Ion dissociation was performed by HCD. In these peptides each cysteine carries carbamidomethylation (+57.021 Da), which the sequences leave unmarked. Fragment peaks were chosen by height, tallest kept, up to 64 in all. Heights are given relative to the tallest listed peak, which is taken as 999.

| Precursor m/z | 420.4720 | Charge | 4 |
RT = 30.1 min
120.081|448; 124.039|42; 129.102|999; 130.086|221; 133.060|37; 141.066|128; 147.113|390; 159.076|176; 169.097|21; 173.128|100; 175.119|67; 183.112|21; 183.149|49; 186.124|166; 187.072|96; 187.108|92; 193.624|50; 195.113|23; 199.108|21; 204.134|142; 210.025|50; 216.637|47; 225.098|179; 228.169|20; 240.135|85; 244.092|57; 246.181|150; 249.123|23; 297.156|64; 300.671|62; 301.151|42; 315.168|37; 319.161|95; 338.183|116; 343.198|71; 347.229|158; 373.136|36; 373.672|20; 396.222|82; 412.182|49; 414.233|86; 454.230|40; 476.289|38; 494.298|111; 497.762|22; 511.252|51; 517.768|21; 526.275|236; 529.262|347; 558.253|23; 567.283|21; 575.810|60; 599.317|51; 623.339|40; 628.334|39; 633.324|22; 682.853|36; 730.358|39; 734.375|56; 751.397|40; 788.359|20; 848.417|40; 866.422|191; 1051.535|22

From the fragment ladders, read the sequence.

The precursor has m/z 420.4720 and charge 4+, which gives a neutral mass of 1677.859 Da.

The y series is read from the C-terminus and starts from water plus a proton (19.018):
y1 147.113: +128.095 = K
y2 246.181: +99.068 = V
y3 347.229: +101.048 = T
y4 494.298: +147.069 = F
y5 623.339: +129.041 = E
y6 751.397: +128.058 = Q
y7 866.422: +115.025 = D
y9 1051.535: +185.113 = perhaps G + K (order unknown)
How far from the last y ion to MH+? 627.33 = an unresolved gap

b series, read from the N-terminus, starting from a proton (1.007):
b 187.072: +186.065 = perhaps W, or A + D, or E + G (order unknown)
b 315.168: +128.096 = K
b 414.233: +99.065 = V
b 529.262: +115.029 = D
b 628.334: +99.072 = V

Reading, N- to C-terminus: [gap 186.065]KVDV[gap 185.113]DQEFTVK (unresolved stretches are given as masses).

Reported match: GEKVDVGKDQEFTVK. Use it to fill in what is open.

GE accounts for the 186.065 gap (calc. 186.064).
GK accounts for the 185.113 gap (calc. 185.116).
Peptide mass: 1677.857 Da (calculated).

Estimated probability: 99%
Annotated peaks: y1-H2O at 129.102, Imm-F at 120.081, y1 at 147.113, b5 at 529.262, y9 2+ at 526.275, y1-NH3 at 130.086, y7 at 866.422, a2 at 159.076, GK internal at 186.124, y3 at 347.229, y2 at 246.181, y4 at 494.298, b2 at 187.072, b4 at 414.233, b4-H2O at 396.222, KVD internal at 343.198, b3-H2O at 297.156, y10 2+ at 575.810, DQ internal at 244.092, y6-NH3 at 734.375, b5-H2O at 511.252, GKD internal at 301.151, y5 at 623.339, y7-H2O at 848.417, y6 at 751.397, b6 at 628.334, y4-H2O at 476.289, b3 at 315.168, y12 2+ at 682.853, DQE internal at 373.136, FT internal at 249.123, y8 2+ at 497.762, y11 2+ at 633.324, y9 at 1051.535, y9-NH3 2+ at 517.768, b4-NH3 2+ at 199.108, y2-H2O at 228.169